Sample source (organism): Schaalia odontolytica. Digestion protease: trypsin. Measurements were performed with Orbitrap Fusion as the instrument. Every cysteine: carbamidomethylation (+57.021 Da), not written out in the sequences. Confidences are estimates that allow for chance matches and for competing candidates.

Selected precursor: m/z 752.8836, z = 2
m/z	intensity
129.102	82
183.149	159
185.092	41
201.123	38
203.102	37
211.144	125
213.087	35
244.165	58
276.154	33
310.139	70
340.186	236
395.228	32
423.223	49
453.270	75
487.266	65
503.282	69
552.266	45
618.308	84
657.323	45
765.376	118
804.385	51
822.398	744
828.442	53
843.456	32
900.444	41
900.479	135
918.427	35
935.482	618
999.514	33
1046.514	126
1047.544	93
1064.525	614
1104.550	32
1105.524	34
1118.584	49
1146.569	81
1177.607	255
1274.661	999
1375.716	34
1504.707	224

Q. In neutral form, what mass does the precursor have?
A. Taking the proton mass 1.00728 off the m/z and then multiplying by 2 gives 1503.753 Da.

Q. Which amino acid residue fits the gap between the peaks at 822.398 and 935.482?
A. It works out to 113.084, which fits leucine or isoleucine (L/I) (residue mass 113.084).

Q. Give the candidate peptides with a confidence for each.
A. ETPLELGFDQVEK (confident, 99%)

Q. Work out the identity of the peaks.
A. 276.154 (y2); 503.282 (y4); 618.308 (y5); 765.376 (y6); 822.398 (y7); 935.482 (y8); 1064.525 (y9); 1177.607 (y10); 1274.661 (y11); 1375.716 (y12); 129.102 (y1-H2O); 804.385 (y7-H2O); 1046.514 (y9-H2O); 213.087 (b2-H2O); 310.139 (b3-H2O); 423.223 (b4-H2O); 552.266 (b5-H2O); 203.102 (a2); 183.149 (int. PL-CO); 211.144 (int. PL); 340.186 (int. PLE); 453.270 (int. PLEL)

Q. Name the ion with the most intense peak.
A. mz=1274.661; ion=y11; description=the last 11 residues (PLELGFDQVEK), charge 1+

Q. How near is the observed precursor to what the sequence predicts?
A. Theoretical m/z 752.8801; mass error +4.6 ppm.

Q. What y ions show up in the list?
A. y2, y4, y5, y6, y7, y8, y9, y10, y11 and y12.